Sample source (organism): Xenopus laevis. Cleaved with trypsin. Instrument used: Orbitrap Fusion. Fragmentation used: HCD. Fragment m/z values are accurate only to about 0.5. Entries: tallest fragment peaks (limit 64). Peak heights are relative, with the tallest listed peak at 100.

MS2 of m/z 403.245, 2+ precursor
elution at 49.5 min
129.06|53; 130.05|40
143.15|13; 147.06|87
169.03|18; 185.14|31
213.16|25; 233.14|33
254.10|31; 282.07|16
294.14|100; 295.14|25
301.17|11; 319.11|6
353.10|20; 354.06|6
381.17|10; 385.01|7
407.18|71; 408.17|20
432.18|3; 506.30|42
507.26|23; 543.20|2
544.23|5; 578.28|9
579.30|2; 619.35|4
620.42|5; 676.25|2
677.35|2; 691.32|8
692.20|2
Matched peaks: {"y1-H2O": 129.06, "y1": 147.06, "b2-H2O": 169.03, "y4²⁺": 254.10, "b3-H2O": 282.07, "y2": 294.14, "b4-H2O": 381.17, "y3": 407.18, "y3 13C": 408.17, "y4": 506.30, "y5": 619.35}
Best candidate: EGIVLFK [99%]
Bonds covered: 5 of 6 | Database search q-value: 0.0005 | Residues whose order the peaks leave open: E1-G2